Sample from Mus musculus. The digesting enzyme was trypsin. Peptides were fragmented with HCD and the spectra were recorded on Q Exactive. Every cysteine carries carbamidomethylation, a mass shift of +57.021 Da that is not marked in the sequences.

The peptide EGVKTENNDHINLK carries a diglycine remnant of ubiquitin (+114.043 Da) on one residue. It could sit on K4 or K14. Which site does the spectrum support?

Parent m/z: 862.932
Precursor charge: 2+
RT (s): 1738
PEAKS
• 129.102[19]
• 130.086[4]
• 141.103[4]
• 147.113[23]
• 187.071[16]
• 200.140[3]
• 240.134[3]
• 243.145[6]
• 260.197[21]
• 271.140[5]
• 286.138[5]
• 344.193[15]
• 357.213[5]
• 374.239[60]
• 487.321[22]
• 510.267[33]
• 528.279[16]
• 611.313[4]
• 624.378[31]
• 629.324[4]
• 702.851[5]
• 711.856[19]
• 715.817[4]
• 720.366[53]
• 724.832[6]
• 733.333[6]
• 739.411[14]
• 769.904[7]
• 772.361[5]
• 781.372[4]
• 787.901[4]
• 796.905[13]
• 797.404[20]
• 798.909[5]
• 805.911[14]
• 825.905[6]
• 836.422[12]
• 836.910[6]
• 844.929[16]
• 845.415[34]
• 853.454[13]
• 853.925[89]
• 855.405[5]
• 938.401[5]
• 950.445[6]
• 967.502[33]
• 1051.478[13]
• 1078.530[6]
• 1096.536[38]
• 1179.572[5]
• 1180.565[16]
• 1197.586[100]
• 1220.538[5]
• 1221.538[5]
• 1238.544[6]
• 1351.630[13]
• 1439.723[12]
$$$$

Fits K4, not K14: y5 at 624.378, y9 at 1096.536 and y10 at 1197.586. The site is K4: EGVK[+114.0429]TENNDHINLK.

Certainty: confident, 99%
Peak identities: y10 at 1197.59; parent-H2O^2+ at 853.93; y3 at 374.24; y11^2+ at 720.37; y9 at 1096.54; y8 at 967.50; b4-H2O at 510.27; y5 at 624.38; y1 at 147.11; y4 at 487.32; y2 at 260.20; y1-H2O at 129.10; y11-NH3^2+ at 711.86; y10-NH3 at 1180.57; b2 at 187.07; b4 at 528.28; int. K[+114.0429]T at 344.19; y6 at 739.41; y7 at 853.45; b11 at 1351.63; y11 at 1439.72; y7-NH3 at 836.42; y12^2+ at 769.90; b12-NH3^2+ at 724.83; y9-H2O at 1078.53; b12^2+ at 733.33; b10 at 1238.54; y3-NH3 at 357.21; b10-H2O isotope at 1221.54; b3 at 286.14; y10-H2O at 1179.57; b10-H2O at 1220.54; b5-H2O at 611.31; b13-NH3^2+ at 781.37; y1-NH3 at 130.09; b5 at 629.32